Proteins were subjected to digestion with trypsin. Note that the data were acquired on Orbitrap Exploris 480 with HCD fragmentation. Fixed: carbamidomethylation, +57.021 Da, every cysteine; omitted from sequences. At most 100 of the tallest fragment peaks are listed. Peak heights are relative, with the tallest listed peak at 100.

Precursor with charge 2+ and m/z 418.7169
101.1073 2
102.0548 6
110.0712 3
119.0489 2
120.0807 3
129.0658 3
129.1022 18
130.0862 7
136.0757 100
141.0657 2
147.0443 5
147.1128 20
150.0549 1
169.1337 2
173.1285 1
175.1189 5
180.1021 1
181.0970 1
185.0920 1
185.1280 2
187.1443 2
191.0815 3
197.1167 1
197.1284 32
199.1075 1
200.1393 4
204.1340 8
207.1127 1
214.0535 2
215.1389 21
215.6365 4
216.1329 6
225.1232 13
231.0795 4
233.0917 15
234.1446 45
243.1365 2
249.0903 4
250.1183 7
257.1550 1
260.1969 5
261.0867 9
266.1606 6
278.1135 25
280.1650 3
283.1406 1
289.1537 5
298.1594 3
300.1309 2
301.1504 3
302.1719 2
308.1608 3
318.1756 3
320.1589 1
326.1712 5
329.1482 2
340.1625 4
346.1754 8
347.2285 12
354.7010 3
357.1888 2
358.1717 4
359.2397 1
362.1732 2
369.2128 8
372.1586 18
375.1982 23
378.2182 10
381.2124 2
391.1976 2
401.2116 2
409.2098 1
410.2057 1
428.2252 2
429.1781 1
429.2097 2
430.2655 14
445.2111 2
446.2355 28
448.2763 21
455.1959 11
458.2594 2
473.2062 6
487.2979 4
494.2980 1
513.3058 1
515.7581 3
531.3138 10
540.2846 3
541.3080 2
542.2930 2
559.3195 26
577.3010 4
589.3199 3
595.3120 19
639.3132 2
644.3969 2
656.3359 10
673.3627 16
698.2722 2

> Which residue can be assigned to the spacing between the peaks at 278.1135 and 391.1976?
They sit 113.0841 apart, and that matches leucine or isoleucine (L/I) (residue mass 113.0841).

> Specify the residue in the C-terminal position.
K, lysine.

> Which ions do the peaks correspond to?
147.11 y1+ +K | 204.13 y2+ +G | 318.18 y3+ +N | 375.20 y4+ +G | 446.24 y5+ +A | 559.32 y6+ +L | 280.17 y6++ | 673.36 y7+ +N | 278.11 b2+ +YN | 391.20 b3+ +L | 129.10 y1-H2O+ | 130.09 y1-NH3+ | 301.15 y3-NH3+ | 357.19 y4-H2O+ | 358.17 y4-NH3+ | 429.21 y5-NH3+ | 542.29 y6-NH3+ | 656.34 y7-NH3+ | 261.09 b2-NH3+ | 445.21 b4-NH3+ | 250.12 a2+ | 410.21 prec-NH3++ | 129.07 AG internal | 185.13 LA internal | 300.13 AGNG internal | 101.11 K immonium | 136.08 Y immonium

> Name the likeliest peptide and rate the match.
YNLAGNGK [99%]

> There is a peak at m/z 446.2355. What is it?
For m/z 446.2355, the assignment is y5+: the last 5 residues (AGNGK), charge 1+.

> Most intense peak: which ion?
m/z 136.0757 corresponds to Y immonium, i.e. the immonium ion of tyrosine.